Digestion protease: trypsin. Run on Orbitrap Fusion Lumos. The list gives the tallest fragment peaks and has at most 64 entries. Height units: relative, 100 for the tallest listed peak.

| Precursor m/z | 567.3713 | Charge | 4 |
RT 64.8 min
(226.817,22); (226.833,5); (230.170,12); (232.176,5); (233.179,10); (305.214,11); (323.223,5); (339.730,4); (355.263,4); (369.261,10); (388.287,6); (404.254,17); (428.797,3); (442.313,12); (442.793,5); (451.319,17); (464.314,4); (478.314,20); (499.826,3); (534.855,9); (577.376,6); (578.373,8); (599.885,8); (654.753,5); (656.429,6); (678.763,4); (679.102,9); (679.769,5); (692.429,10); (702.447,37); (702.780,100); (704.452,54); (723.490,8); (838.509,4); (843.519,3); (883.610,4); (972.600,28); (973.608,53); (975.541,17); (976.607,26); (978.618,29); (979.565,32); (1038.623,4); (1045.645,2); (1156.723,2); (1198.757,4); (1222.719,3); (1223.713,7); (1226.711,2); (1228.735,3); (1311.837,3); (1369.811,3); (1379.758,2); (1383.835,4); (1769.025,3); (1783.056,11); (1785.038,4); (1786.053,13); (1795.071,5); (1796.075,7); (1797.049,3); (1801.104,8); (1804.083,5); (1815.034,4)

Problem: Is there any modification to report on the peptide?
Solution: Yes - a TMTpro tag on the N-terminus, a TMTpro tag on K1, a TMTpro tag on K8 and a TMTpro tag on K9.

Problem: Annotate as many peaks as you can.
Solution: 451.32 -> y1, 883.61 -> y2, 442.31 -> y2²⁺, 499.83 -> y3²⁺, 1198.76 -> y5, 599.89 -> y5²⁺, 1311.84 -> y6, 656.43 -> y6²⁺, 369.26 -> b1²⁺, 442.79 -> b2²⁺, 478.31 -> b3²⁺, 534.86 -> b4²⁺, 578.37 -> b5²⁺, 1383.84 -> b7, 692.43 -> b7²⁺, 305.21 -> cleaved tag

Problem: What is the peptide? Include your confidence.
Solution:
  (+304.21)-K(+304.21)FAISIDK(+304.21)K(+304.21) 99%

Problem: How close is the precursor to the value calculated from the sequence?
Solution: Referenced to the computed m/z of 567.3714, the error is -0.3 ppm.

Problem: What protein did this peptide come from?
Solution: Biopolymer transporter ExbD (AZI85_16825, A0A150WTF2), residues 127 to 135; number of other genes with the same peptide: 3.

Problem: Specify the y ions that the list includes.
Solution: y1, y2, y3, y5 and y6.

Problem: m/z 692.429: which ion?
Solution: The signal at m/z 692.429 is annotated b7²⁺: the first 7 residues (KFAISID), charge 2+.